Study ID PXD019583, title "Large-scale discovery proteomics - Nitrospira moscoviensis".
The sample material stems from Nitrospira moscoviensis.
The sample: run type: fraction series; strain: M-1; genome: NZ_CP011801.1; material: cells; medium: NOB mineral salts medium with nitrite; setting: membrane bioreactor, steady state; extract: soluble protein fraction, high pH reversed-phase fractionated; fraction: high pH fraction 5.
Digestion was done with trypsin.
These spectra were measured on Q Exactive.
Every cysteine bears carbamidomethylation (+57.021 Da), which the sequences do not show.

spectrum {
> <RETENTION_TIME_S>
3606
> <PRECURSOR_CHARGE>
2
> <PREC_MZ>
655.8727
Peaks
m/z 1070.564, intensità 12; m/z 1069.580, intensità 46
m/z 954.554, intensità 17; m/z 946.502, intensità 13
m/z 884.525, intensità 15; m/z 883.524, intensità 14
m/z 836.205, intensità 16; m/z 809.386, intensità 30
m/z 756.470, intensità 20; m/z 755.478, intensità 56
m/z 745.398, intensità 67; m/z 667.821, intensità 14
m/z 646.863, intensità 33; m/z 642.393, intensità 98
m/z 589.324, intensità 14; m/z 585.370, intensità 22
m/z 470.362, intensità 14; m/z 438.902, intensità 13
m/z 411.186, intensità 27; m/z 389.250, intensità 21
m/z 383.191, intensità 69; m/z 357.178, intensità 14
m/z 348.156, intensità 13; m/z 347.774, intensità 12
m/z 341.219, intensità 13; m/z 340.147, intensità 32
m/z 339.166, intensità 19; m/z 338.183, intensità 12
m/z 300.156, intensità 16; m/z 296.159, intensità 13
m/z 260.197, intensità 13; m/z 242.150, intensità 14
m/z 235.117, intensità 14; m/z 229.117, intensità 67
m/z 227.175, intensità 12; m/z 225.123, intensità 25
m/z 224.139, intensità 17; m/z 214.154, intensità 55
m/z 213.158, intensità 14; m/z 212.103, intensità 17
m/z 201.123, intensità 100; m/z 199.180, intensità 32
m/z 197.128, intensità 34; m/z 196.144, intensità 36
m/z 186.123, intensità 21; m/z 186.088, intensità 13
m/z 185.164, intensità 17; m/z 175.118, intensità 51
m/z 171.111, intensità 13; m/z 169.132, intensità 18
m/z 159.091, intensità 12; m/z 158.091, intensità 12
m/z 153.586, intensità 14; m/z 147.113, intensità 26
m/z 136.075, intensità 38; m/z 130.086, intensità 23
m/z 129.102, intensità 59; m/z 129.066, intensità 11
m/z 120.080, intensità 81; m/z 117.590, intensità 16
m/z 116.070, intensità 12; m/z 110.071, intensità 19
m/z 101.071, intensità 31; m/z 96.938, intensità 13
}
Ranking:
1) QLDAQLGPVTLR [0.99]
Molecular formula: C57H99N17O18
Monoisotopic mass: 1309.7354 Da
Precursor error: -3.5 ppm
Backbone bonds with an ion: 8 of 11
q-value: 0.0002
Protein match: STAS/SEC14 domain-containing protein (NITMOv2_1897, A0A0K2GCJ1)
Protein positions: 66-77
Protein's organism: Nitrospira moscoviensis
Measured neutral mass: 1309.731 Da
Order not fixed by the main ion series: Q1-L2, P8-V9, T10-L11
Peaks accounted for: y1 at 175.118 | y3 at 389.250 | y5 at 585.370 | y6 at 642.393 | y7 at 755.478 | y8 at 883.524 | y9 at 954.554 | y10 at 1069.580 | b2 at 242.150 | b3 at 357.178 | y1-NH3 at 158.091 | b2-H2O at 224.139 | b2-NH3 at 225.123 | b3-H2O at 339.166 | b3-NH3 at 340.147 | b4-NH3 at 411.186 | a1 at 101.071 | a2 at 214.154 | prec-H2O++ at 646.863 | int LDA at 300.156 | y8 13C at 884.525